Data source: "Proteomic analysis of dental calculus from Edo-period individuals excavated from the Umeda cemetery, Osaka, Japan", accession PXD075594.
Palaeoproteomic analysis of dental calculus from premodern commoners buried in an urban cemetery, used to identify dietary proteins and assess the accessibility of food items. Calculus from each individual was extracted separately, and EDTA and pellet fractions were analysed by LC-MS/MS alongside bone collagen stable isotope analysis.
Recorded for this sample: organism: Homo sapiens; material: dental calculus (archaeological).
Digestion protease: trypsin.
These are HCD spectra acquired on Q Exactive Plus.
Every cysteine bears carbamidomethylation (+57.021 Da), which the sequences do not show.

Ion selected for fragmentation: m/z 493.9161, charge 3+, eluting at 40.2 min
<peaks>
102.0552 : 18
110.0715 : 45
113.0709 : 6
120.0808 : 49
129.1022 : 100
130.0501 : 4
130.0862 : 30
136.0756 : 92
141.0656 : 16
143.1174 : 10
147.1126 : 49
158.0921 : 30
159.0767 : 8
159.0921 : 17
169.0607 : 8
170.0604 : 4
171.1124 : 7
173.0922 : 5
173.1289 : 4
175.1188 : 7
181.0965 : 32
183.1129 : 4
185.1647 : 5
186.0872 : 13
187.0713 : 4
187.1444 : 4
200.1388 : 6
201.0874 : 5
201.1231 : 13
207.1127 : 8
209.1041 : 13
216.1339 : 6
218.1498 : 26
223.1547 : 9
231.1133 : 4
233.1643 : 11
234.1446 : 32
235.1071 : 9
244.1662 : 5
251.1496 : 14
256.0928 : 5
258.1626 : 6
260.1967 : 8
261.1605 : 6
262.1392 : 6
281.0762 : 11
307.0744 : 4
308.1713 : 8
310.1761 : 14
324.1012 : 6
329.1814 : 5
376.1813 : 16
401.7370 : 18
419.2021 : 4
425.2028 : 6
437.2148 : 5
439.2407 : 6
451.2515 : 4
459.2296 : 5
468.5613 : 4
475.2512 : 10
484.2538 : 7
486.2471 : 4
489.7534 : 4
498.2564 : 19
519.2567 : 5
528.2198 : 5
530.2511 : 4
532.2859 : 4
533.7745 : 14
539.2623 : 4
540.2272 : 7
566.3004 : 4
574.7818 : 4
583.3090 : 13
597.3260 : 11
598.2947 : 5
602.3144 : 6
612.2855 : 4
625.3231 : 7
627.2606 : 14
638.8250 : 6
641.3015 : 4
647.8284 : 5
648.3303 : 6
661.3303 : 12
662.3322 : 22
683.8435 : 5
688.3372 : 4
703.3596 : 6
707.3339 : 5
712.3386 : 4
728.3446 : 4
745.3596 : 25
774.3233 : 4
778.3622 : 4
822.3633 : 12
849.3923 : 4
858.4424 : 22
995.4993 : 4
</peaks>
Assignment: NAEVAHIFNHEAK
Assignment confidence: secure, 99%
Chemical formula: C65H98N20O20 | Monoisotopic mass: 1478.7266 Da | Share of listed intensity explained: 45% | Bonds covered: 10 of 12 | Neutral mass: 1478.726 Da | Residues whose order the peaks leave open: N1-A2, H10-E11
Explained peaks: [(102.0552, "immonium E"), (110.0715, "immonium H"), (120.0808, "immonium F"), (129.1022, "y1-H2O"), (130.0862, "y1-NH3"), (147.1126, "y1"), (158.0921, "a2"), (169.0607, "b2-NH3"), (186.0872, "b2"), (200.1388, "y2-H2O"), (201.1231, "y2-NH3"), (218.1498, "y2"), (308.1713, "internal VAH"), (329.1814, "y3-H2O"), (437.2148, "internal EVAH"), (484.2538, "y4"), (498.2564, "y8++"), (528.2198, "internal FNHE"), (533.7745, "y9++"), (583.3090, "y10++"), (598.2947, "y5"), (638.8250, "y11-H2O++"), (647.8284, "y11++"), (648.3303, "y11++ M+1"), (745.3596, "y6"), (858.4424, "y7"), (995.4993, "y8")]